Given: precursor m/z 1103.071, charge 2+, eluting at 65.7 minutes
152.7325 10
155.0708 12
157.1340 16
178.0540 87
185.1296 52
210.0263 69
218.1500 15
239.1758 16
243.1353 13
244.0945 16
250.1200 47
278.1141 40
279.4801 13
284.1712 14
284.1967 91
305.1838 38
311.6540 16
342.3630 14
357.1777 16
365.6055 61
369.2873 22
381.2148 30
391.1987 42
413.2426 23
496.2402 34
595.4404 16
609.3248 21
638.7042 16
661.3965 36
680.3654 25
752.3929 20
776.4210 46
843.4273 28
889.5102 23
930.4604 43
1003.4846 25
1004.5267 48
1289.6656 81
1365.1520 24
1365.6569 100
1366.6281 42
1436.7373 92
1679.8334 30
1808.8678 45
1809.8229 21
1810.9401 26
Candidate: IAVIENEFGEVDIDGSLVASK
Estimated probability: 0.99
Mods: none | Cleavages seen: 11 of 20 | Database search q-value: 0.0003 | Precursor neutral mass: 2204.127 Da
Annotated peaks:
ion	m/z
y3	305.18
y7	661.40
y8	776.42
y9	889.51
y10	1004.53
y13	1289.67
y14	1436.74
y16	1679.83
y17	1808.87
b2	185.13
b3	284.20
b7-NH3	752.39
a2	157.13
internal-IEN	357.18
internal-AVIE	413.24

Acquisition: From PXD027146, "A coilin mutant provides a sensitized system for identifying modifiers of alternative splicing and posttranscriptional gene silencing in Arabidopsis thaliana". Species: Arabidopsis thaliana. Recorded for this sample: strain: Col-0; material: seedlings; time: 2 weeks old. Proteins were proteolysed with trypsin. Instrument = Q Exactive; fragmentation = HCD.